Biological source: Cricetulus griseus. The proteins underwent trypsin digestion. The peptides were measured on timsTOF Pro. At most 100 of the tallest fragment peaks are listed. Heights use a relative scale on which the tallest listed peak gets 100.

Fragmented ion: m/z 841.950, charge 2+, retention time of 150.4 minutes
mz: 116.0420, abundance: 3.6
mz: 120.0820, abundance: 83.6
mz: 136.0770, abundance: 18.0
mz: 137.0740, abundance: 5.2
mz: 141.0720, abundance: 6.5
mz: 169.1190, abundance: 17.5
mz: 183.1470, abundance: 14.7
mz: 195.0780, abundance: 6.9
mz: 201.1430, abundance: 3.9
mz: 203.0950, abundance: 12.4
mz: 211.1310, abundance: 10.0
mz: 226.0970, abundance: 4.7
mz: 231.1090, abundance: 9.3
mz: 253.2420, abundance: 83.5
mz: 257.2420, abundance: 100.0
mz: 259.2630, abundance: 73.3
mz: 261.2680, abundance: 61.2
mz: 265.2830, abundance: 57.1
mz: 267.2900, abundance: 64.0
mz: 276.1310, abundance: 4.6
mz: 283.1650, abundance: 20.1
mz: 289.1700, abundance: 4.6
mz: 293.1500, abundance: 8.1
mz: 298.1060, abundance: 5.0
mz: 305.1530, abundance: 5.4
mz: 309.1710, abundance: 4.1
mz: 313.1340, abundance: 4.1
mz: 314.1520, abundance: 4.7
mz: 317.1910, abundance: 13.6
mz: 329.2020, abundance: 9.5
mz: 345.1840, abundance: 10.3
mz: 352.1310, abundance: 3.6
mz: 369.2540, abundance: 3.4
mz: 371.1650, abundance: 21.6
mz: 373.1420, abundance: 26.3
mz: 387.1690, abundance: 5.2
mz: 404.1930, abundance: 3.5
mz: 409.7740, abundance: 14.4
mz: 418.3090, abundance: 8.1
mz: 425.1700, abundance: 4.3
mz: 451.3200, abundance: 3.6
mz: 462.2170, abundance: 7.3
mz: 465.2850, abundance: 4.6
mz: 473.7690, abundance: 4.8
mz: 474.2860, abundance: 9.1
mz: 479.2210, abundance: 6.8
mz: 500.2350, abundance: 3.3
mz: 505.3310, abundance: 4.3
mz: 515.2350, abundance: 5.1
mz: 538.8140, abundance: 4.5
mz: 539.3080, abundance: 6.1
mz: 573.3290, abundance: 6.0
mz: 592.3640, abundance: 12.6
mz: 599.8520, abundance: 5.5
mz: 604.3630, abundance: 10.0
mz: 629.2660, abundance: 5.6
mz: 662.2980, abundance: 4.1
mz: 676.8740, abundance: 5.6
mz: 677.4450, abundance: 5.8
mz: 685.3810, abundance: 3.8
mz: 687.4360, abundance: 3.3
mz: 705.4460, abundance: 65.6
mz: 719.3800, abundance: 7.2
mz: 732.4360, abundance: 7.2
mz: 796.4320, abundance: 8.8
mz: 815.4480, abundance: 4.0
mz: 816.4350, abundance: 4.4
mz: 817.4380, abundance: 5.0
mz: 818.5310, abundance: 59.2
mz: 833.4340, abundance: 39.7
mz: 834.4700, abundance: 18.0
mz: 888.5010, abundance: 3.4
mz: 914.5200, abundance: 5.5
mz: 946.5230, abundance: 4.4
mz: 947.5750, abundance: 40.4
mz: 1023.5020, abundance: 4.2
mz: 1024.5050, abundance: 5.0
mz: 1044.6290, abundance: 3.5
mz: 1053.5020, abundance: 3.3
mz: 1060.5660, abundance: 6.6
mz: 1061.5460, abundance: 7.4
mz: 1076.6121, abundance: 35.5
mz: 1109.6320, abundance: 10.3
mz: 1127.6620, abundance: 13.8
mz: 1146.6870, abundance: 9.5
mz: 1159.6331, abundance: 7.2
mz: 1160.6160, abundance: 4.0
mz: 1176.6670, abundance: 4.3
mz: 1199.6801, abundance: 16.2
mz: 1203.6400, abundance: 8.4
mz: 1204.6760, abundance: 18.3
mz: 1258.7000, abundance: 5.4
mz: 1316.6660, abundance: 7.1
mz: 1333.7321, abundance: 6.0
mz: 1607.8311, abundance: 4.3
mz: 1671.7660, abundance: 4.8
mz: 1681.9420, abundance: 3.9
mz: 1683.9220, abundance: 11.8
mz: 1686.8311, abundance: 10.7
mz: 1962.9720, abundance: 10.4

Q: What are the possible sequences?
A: (+304.21)-ISSLLEEQFQQG
Est. probability: 99%
Also possible: none found

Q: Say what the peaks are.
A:
120.0820 immonium F
404.1930 int. QFQ
479.2210 y4
500.2350 int. LEEQ
505.3310 b2
592.3640 b3
687.4360 b4-18
705.4460 b4
818.5310 b5
833.4340 precursor-17^2
947.5750 b6
1076.6121 b7
1204.6760 b8
1333.7321 b9-18

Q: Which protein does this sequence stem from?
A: 40S ribosomal protein S8 (LOC100765692, A0A061IP26), residues 155 to 166 (shared; other genes: 1).

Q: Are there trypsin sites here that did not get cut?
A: There are none.

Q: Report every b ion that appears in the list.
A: b2, b3, b4, b5, b6, b7 and b8.

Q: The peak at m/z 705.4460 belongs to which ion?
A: The ion b4 accounts for m/z 705.4460: the first 4 residues (ISSL), charge 1+.